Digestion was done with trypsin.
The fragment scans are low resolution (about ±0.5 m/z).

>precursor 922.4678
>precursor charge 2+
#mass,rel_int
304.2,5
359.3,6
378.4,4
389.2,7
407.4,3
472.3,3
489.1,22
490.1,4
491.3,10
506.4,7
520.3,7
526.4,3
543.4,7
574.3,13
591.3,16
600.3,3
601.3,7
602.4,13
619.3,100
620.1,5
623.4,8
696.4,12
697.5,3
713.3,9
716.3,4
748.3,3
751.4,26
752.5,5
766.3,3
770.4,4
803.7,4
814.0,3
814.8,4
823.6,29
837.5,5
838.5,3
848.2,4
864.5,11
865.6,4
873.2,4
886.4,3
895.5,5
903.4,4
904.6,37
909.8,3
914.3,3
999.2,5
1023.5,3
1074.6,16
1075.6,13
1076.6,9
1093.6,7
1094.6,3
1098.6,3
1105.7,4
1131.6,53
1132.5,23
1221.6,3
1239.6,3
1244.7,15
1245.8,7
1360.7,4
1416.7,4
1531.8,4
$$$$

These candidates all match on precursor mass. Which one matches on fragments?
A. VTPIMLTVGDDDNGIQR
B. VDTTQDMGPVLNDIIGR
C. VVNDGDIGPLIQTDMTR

(C)

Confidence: 0.99
Fragment assignments: [(1131.6, "y10"), (823.6, "y15^2"), (751.4, "y6"), (1132.5, "y10 iso1"), (1074.6, "y9"), (1244.7, "y11"), (696.4, "b7-17"), (864.5, "y7"), (713.3, "b7"), (389.2, "y3-18"), (1245.8, "y11 iso1"), (1093.6, "b11"), (770.4, "b8"), (1531.8, "y14"), (1416.7, "y13"), (865.6, "y7 iso1"), (1221.6, "b12"), (407.4, "y3"), (1094.6, "b11 iso1"), (600.3, "b6"), (697.5, "b7-17 iso1")]